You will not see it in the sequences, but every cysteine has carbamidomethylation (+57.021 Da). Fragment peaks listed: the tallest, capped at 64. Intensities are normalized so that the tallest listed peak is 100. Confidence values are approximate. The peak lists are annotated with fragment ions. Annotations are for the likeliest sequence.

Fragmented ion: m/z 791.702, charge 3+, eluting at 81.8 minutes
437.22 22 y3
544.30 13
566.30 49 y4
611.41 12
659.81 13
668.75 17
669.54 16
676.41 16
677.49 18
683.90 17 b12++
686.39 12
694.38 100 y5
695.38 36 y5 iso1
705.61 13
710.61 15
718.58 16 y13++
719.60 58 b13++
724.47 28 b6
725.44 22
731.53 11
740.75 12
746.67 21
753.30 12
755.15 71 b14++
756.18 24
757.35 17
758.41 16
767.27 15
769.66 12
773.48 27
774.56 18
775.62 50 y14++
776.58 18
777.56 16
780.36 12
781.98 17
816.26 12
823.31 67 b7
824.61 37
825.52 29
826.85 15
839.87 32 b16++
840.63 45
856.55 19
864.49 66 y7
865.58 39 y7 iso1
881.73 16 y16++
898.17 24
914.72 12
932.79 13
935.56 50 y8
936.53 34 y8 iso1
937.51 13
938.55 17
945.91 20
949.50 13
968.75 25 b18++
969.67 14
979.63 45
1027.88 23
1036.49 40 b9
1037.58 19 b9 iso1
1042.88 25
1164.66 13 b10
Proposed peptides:
1. DGFYQIVNVQSDAAAVQEFDR with an M+1 precursor - very weak
2. DGFYQIVNVQ[Deamidated]SDAAAVQEFDR - very weak
3. DGFYQIVN[Deamidated]VQSDAAAVQEFDR - very weak
4. DGFYQIVNVQSDAAAVQ[Deamidated]EFDR - very weak

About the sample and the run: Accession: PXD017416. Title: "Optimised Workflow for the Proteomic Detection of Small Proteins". Origin (species): Bacillus subtilis subsp. subtilis str. 168. Sample details: strain: 168 trp+; material: cells (intracellular proteins); extract: Arg-C digest; method: LTQ Orbitrap Elite, CID. Precursors were fragmented using CID. Low-resolution MS/MS; allow 0.5 m/z on fragment masses.